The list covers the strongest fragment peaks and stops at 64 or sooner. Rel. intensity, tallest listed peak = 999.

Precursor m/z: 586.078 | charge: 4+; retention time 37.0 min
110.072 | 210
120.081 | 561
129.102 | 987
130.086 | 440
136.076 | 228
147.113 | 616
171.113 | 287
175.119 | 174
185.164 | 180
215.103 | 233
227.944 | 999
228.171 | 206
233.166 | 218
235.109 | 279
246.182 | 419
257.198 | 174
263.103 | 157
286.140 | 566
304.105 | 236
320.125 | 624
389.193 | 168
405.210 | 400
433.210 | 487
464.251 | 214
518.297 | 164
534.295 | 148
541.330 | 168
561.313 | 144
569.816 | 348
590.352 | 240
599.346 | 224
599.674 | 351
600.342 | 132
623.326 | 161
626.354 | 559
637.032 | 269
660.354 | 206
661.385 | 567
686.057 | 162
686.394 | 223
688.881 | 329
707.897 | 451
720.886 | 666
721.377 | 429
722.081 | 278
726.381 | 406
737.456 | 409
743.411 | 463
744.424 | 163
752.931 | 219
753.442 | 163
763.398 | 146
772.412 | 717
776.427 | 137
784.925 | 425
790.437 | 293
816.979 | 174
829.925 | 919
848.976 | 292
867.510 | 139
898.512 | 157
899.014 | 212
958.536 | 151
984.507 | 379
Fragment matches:
m/z 147.113: y1
m/z 246.182: y2
m/z 590.352: y6
m/z 661.385: y7
m/z 790.437: y8
m/z 464.251: y9 2+
m/z 984.507: y10
m/z 720.886: y14 2+
m/z 784.925: y15 2+
m/z 848.976: y16 2+
m/z 898.512: y17 2+
m/z 599.346: y17 3+
m/z 637.032: y18 3+
m/z 686.057: y19 3+
m/z 743.411: y21 3+
m/z 171.113: b2
m/z 286.140: b3
m/z 433.210: b4
m/z 707.897: b13 2+
m/z 776.427: b14 2+
m/z 129.102: y1-H2O
m/z 130.086: y1-NH3
m/z 228.171: y2-H2O
m/z 772.412: y8-H2O
m/z 688.881: y14-CH4SO 2+
m/z 752.931: y15-CH4SO 2+
m/z 816.979: y16-CH4SO 2+
m/z 235.109: internal-DF-CO
m/z 257.198: internal-KK
m/z 263.103: internal-DF
m/z 320.125: internal-GDF
m/z 110.072: H immonium
m/z 120.081: F immonium
m/z 686.394: y19 3+ isotope
m/z 899.014: y17 2+ isotope
Candidate: IGDFIVKKPM[+15.9949]VLGHEASGTVVK
Conf.: 0.99
PTMs: oxidation on M10
Elemental formula: C106H177N27O30S
Monoisotopic mass: 2340.2875 Da
Cleavages seen: 15 of 21
Protein match: Sorbitol dehydrogenase (Sord, G5BF71)
Protein positions: 57-78
Taxon: Heterocephalus glaber
Measured neutral mass: 2340.283 Da
Order taken from the database: P9-L12, S17-V20

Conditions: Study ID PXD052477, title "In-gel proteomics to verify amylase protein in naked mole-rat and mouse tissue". Species listed for the study: Mus musculus and Heterocephalus glaber. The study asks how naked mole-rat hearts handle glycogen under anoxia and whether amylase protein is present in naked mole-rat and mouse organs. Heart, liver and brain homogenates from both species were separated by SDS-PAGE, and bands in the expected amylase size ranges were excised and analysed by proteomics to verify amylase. Digestion protease: trypsin. MS/MS on Orbitrap Exploris 480, fragmentation by HCD.